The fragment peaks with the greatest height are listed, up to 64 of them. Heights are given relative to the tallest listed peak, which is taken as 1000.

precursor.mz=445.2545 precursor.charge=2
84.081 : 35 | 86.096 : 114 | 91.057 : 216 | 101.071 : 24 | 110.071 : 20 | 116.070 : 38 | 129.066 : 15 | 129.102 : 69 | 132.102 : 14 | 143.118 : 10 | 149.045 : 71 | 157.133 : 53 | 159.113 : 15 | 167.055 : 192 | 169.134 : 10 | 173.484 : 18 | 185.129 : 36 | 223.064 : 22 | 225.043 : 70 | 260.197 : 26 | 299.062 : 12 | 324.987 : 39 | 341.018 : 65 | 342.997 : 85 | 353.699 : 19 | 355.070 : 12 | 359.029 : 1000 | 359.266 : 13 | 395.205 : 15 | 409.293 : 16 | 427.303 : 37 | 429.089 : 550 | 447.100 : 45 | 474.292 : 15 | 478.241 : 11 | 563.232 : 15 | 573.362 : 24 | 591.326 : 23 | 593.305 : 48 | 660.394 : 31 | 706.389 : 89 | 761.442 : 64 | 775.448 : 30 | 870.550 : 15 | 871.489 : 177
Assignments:
* 132.102 = y1
* 260.197 = y2
* 359.266 = y3
* 474.292 = y4
* 573.362 = y5
* 660.394 = y6
* 761.442 = y7
* 129.066 = b2
* 101.071 = a2
* 84.081 = Imm-K-NH3
* 86.096 = Imm-L/I
Possible peptides:
1. GATSVDVKL - 0.90
Mass error: +3.1 ppm; Share of listed intensity explained: 11%; Backbone bonds with an ion: 7 of 8; Residues whose order the peaks leave open: G1-A2

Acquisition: Species: Homo sapiens. Experimental condition: run type: fraction series; strain: SK-N-MC expressing HLA-A*02:01; material: cells; health: Ewing sarcoma; treatment: untreated; extract: HLA class I peptides (bb7.2 immunoprecipitation); fraction: 7. Enzyme: none (no digestion step). Data acquired on Orbitrap Fusion.